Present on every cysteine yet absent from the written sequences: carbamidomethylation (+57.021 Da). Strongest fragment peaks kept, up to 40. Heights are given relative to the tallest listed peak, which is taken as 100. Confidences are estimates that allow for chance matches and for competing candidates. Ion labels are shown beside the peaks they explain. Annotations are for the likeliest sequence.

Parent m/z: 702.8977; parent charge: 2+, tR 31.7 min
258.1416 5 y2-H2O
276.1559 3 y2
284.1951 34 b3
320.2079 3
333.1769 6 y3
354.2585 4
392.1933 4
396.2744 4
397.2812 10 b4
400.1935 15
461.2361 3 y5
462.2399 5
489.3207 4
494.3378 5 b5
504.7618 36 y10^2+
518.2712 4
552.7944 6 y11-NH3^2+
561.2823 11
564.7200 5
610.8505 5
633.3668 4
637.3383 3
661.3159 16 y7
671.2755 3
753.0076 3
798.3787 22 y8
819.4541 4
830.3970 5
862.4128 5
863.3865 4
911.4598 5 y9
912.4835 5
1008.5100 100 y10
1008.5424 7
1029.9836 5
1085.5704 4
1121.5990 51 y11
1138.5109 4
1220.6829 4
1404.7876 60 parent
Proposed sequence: ALVLPIHAEGAGEK (99%)
Elemental formula: C63H105N17O19 | Theoretical neutral mass: 1403.7773 Da | Precursor error: +2.5 ppm | Bond coverage: 8 of 13 | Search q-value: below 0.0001 | Protein's organism: Brucella abortus | Measured neutral mass: 1403.781 Da

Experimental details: The biological source of the sample is Brucella abortus. The protease used was trypsin. Spectra were acquired on timsTOF Pro.